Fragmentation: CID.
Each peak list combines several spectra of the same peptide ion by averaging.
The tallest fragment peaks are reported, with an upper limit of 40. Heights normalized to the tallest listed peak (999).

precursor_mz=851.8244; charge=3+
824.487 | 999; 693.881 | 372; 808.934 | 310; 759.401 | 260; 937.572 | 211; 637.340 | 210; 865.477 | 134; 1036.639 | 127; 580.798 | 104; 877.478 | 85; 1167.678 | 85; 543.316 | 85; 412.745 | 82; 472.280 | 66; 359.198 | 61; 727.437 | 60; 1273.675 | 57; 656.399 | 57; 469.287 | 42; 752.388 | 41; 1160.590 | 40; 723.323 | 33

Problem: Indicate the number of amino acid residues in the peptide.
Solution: 25 residues.

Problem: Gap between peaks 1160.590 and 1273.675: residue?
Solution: Observed 113.085, residue mass 113.084, matched to leucine or isoleucine (L/I).

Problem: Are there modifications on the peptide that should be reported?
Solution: None.

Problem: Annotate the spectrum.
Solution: {"359.198": "y3", "472.280": "y4", "543.316": "y5", "656.399": "y6", "727.437": "y7", "824.487": "y8", "412.745": "y8++", "937.572": "y9", "469.287": "y9++", "1036.639": "y10", "1167.678": "y11", "877.478": "b9", "1160.590": "b12", "580.798": "b12++", "1273.675": "b13", "637.340": "b13++", "693.881": "b14++", "759.401": "b15++", "808.934": "b16++", "865.477": "b17++"}

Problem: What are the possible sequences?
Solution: ATGIVHGLQPDALLMVLPALALPSR (firm)

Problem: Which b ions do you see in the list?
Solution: b9, b12, b13, b14, b15, b16 and b17.

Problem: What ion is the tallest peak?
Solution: At m/z 824.487: y8, corresponding to the last 8 residues (PALALPSR), charge 1+.

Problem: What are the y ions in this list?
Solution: y3, y4, y5, y6, y7, y8, y9, y10 and y11.